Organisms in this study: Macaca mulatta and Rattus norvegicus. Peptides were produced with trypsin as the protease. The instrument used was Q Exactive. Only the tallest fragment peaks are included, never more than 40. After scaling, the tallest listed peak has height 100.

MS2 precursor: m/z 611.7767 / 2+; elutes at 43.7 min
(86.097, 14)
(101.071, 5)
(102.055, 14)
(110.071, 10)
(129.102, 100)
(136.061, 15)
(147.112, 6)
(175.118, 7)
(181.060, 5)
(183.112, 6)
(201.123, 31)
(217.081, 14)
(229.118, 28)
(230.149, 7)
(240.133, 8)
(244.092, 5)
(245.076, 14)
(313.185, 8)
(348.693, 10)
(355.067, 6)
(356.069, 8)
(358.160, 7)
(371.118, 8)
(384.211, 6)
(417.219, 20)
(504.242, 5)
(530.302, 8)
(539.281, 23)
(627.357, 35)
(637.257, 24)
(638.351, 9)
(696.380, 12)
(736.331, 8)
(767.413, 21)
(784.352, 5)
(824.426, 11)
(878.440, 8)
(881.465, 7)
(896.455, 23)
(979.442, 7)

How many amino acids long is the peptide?
Residue count: 11.

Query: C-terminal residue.
Arginine [R].

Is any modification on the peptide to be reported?
Yes, the peptide bears phosphorylation on S5.

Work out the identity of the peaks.
175.118 -> y1, 417.219 -> y4, 530.302 -> y5, 627.357 -> y6, 229.118 -> b2, 358.160 -> b3, 696.380 -> y7-H3PO4, 348.693 -> y7-H3PO4++, 767.413 -> y8-H3PO4, 384.211 -> y8-H3PO4++, 896.455 -> y9-H3PO4, 201.123 -> a2, 86.097 -> Imm-L/I, 102.055 -> Imm-E

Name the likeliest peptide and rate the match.
VEEAS[+79.9663]PLGNAR
Confidence: 99%

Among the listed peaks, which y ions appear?
y1, y4, y5 and y6.

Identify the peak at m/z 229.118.
m/z: 229.118 | Ion: b2 | Description: the first 2 residues (VE), charge 1+